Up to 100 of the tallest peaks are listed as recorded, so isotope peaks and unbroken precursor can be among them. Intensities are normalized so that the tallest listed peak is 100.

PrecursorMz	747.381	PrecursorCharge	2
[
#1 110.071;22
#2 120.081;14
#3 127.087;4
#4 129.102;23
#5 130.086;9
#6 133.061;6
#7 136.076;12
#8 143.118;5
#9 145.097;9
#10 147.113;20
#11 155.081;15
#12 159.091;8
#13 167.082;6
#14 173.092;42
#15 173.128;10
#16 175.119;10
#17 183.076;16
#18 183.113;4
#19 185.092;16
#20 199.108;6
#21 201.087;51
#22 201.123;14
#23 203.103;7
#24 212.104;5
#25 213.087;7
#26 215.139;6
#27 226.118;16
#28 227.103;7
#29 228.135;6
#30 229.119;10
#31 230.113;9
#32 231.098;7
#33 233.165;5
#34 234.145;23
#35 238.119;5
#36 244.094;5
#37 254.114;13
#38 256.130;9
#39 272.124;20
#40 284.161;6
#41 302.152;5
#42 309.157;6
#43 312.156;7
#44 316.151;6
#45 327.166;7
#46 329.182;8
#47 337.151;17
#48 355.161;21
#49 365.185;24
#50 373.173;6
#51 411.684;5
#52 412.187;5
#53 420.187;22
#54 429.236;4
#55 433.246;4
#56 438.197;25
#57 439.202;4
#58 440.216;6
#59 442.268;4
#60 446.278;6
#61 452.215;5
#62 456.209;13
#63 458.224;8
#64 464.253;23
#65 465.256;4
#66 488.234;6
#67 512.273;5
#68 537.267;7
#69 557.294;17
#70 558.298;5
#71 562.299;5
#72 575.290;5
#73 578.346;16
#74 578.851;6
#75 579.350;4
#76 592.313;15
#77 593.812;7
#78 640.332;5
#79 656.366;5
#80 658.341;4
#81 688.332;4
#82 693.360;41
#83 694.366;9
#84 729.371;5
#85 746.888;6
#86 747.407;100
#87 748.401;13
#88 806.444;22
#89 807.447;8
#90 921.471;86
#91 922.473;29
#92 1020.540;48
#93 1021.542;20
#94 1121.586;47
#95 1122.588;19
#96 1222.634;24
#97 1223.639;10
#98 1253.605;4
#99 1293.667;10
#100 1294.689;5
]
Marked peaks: y1 +K 147.11, y2 +S 234.15, y3 +M 365.19, y4 +V 464.25, y5 +Q 592.31, y6 +T 693.36, y7 +I 806.44, y8 +D 921.47, y9 +V 1020.54, y10 +T 1121.59, y11 +T 1222.63, y12 +A 1293.67, b2 +EA 201.09, b3 +A 272.12, b4 +T 373.17, y1-H2O 129.10, y1-NH3 130.09, y5-NH3 575.29, b2-H2O 183.08, b3-H2O 254.11, b4-H2O 355.16, b5-H2O 456.21, a2 173.09, int. TV-CO 173.13, int. TV-H2O 183.11, int. TT-H2O 185.09, int. TV 201.12, int. TT 203.10, int. TQ-H2O 212.10, int. IT 215.14, int. QV 228.14, int. DI 229.12, int. TQ 230.11, int. TVD 316.15, int. TQV 329.18, int. TVDI 429.24, int. ITQV 442.27, int. DITQ 458.22, y4 13C 465.26, y6 13C 694.37, y7 13C 807.45, y8 13C 922.47, y9 13C 1021.54, y10 13C 1122.59, y11 13C 1223.64
Call: EAATTVDITQVMSK
Chance of being right: 99%
Modified residues: none
Molecular formula: C62H108N16O24S
Calculated mass: 1492.7443 Da
Bonds covered: 12 of 13
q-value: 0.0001
Source protein: Regulator of G-protein signaling 9 (RGS9, O46469)
Residues: 457-470
Organism: Bos taurus
Measured neutral mass: 1492.747 Da
Order not fixed by the main ion series: E1-A2

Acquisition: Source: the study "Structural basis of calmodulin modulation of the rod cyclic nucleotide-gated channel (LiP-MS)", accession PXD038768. organism=Bos taurus. The sample was digested using trypsin. Fragment spectra were generated by HCD and measured on Orbitrap Exploris 480.